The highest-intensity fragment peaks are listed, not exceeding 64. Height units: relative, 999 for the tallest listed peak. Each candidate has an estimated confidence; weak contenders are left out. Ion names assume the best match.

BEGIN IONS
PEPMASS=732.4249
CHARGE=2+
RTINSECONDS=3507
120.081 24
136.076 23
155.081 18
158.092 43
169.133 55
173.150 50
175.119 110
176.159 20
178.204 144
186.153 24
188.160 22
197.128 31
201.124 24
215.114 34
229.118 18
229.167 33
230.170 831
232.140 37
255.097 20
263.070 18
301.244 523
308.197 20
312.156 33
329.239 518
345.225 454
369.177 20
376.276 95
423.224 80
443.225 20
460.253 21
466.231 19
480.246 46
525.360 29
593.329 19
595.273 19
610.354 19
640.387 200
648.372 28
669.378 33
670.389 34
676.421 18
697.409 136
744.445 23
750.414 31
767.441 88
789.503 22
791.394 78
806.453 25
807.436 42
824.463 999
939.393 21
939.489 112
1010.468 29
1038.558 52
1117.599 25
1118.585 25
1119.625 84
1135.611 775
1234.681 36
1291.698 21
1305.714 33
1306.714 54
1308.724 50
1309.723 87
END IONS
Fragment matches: 824.463 = y8, 230.170 = whole tag, 1135.611 = y11, 301.244 = a1, 329.239 = b1, 345.225 = y3, 640.387 = b4, 697.409 = b5, 939.489 = y9, 175.119 = y1, 767.441 = y7, 1119.625 = b9, 423.224 = int PPID, 169.133 = int PV-CO, 1038.558 = y10, 158.092 = y1-NH3, 807.436 = y8-NH3, 232.140 = y2, 670.389 = y6, 215.114 = y2-NH3, 312.156 = int PVD, 197.128 = int PV, 750.414 = y7-NH3, 525.360 = b3, 806.453 = y8-H2O, 1117.599 = y11-H2O, 1118.585 = y11-NH3, 201.124 = int ID-CO, 460.253 = y4, 443.225 = y4-NH3, 308.197 = int PPI, 369.177 = int PVDG, 466.231 = int PVDGP, 593.329 = int PPIDIG, 155.081 = int GP, 229.118 = int ID
Candidate: (tmt)-VPVDGPPIDIGR [99%]
Mods: a TMT 6/10/11-plex tag on the N-terminus | Theoretical neutral mass: 1462.8347 Da | Error: +0.4 ppm | From protein: Cation-independent mannose-6-phosphate receptor (Igf2r, Q07113) | Protein positions: 1708-1719 | Protein's organism: Mus musculus

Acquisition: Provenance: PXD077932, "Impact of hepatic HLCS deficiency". The sample was taken from Mus musculus. Conditions of this sample: run type: fraction series; material: liver; genotype: Hlcs floxed; time: 24 h fasted; tmt mix: eGFP-injected control and iCre-injected Hlcs liver knockout; fraction: 13. Enzyme: trypsin. The fragmentation method was HCD, and the measurements were made on Orbitrap Fusion Lumos.